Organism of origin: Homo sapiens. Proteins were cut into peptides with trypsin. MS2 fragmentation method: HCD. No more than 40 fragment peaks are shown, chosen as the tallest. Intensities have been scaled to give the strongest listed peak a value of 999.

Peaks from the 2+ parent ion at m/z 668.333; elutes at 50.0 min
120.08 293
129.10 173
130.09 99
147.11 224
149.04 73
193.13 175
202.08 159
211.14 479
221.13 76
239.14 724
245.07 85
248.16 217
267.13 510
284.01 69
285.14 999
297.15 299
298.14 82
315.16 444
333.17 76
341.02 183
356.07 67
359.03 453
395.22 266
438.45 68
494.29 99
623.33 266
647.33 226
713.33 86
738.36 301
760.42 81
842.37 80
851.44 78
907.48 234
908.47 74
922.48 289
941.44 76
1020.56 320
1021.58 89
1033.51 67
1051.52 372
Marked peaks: F immonium at 120.08, y1-H2O at 129.10, y1-NH3 at 130.09, y1 at 147.11, int DE at 245.07, y2 at 248.16, b2-H2O at 267.13, b2 at 285.14, y3 at 395.22, y4 at 494.29, y5 at 623.33, b6 at 713.33, y6 at 738.36, b7 at 842.37, y7 at 851.44, y8 at 922.48, b8 at 941.44, y9-H2O at 1033.51, y9 at 1051.52
Peptide call: [+42.0106]-ELEALDEVFTK, probability 99%
Elemental formula: C60H94N12O22 | Share of listed intensity explained: 51% | Bonds covered: 9 of 10 | Protein: Neudesin (NENF, Q9UMX5) | Residues: 121-131 | Organism: Homo sapiens | Measured neutral mass: 1334.651 Da